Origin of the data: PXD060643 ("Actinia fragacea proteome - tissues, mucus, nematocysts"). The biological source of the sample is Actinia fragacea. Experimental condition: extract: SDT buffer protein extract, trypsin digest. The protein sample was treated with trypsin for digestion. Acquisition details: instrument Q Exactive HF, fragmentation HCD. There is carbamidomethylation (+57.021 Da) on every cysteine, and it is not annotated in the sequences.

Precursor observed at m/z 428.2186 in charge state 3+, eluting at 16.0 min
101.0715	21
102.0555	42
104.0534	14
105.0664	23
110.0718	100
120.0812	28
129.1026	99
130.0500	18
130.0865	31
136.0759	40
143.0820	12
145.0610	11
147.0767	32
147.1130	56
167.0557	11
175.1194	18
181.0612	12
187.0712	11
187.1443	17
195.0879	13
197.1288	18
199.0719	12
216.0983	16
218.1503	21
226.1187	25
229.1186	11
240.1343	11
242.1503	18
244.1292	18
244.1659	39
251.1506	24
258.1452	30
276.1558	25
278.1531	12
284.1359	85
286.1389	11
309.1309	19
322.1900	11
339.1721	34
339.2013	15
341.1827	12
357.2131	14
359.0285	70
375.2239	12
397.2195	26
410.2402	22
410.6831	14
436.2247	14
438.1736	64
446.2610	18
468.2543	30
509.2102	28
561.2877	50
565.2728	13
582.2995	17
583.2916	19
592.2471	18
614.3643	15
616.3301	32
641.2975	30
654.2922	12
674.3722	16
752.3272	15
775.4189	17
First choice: DKLQESNALHQ - secure
PTMs: none
Formula: C53H87N17O20
Monoisotopic mass: 1281.6313 Da
Share of listed intensity explained: 29%
Bonds covered: 7 of 10
Neutral mass: 1281.634 Da
Cleavage: one end was not made by the enzyme
Stretches of unproven order: D1-K2, Q4-S6
Explained peaks: 110.0718 is immonium H, 284.1359 is y(2), 102.0555 is immonium E, 147.0767 is y(1), 468.2543 is y(4), 397.2195 is y(3), 226.1187 is b(2)-18, 101.0715 is immonium Q, 244.1292 is b(2), 130.0500 is y(1)-17, 582.2995 is y(5), 339.2013 is b(3)-18, 357.2131 is b(3), 565.2728 is y(5)-17, 322.1900 is internal ALH